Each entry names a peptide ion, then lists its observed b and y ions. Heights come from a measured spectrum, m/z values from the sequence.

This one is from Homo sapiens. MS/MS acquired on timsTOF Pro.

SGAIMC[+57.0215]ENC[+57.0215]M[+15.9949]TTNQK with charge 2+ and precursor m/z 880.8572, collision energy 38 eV
(216.098 999) [b3]; (329.182 702) [b4]; (389.214 659) [y3]; (460.222 648) [b5]; (490.262 263) [y4]; (591.310 692) [y5];
(620.253 494) [b6]; (738.345 285) [y6]; (749.296 406) [b7]; (863.339 384) [b8]; (898.376 274) [y7]; (1012.419 252) [y8];
(1141.461 538) [y9]; (1301.492 790) [y10]; (1432.532 307) [y11]

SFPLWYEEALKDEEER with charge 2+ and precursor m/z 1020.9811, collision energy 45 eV
(235.108 702) [b2]; (304.162 864) [y2]; (332.160 891) [b3]; (433.204 315) [y3]; (445.245 567) [b4]; (562.247 702) [y4];
(631.324 423) [b5]; (677.274 414) [y5]; (794.387 405) [b6]; (805.369 567) [y6]; (918.453 837) [y7]; (923.430 558) [b7];
(989.490 999) [y8]; (1118.532 243) [y9]; (1236.594 216) [b10]; (1247.575 441) [y10]; (1364.688 216) [b11]; (1410.638 333) [y11];
(1479.715 396) [b12]; (1596.718 423) [y12]

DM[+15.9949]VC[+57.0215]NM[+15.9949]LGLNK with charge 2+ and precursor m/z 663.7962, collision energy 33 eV
(261.156 739) [y2]; (263.070 489) [b2]; (362.138 822) [b3]; (374.240 416) [y3]; (431.261 479) [y4]; (783.247 687) [b6];
(805.424 219) [y7]; (965.454 531) [y8]; (1064.523 999) [y9]

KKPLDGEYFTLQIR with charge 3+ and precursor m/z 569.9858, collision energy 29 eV
(257.197 439) [b2]; (288.203 64) [y2]; (384.716 491) [b7^2+]; (389.235 387) [y6^2+]; (416.262 860) [y3]; (466.248 653) [b8^2+];
(467.334 416) [b4]; (529.346 733) [y4]; (539.782 214) [b9^2+]; (582.361 214) [b5]; (621.312 191) [y10^2+]; (630.393 999) [y5];
(639.382 347) [b6]; (646.848 289) [b11^2+]; (726.380 479) [y12^2+]; (767.419 306) [b13^2+]; (768.425 329) [b7]; (777.462 924) [y6];
(931.488 294) [b8]; (940.525 266) [y7]; (1069.568 69) [y8]; (1078.557 115) [b9]; (1126.589 387) [y9]; (1179.604 150) [b10];
(1241.616 277) [y10]

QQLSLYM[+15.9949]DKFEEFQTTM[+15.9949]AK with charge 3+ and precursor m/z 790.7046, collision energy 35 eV
(257.124 999) [b2]; (370.208 483) [b3]; (421.707 786) [y7^2+]; (466.233 438) [y4]; (567.281 393) [y5]; (635.810 797) [b10^2+];
(688.332 517) [y11^2+]; (695.339 258) [y6]; (745.845 528) [y12^2+]; (764.853 808) [b12^2+]; (819.363 741) [y13^2+]; (842.408 415) [y7];
(900.895 539) [y14^2+]; (902.417 662) [b14^2+]; (957.437 460) [y15^2+]; (971.450 415) [y8]; (1000.953 932) [y16^2+]; (1057.495 517) [y17^2+];
(1100.493 528) [y9]; (1123.545 258) [b9]; (1247.561 573) [y10]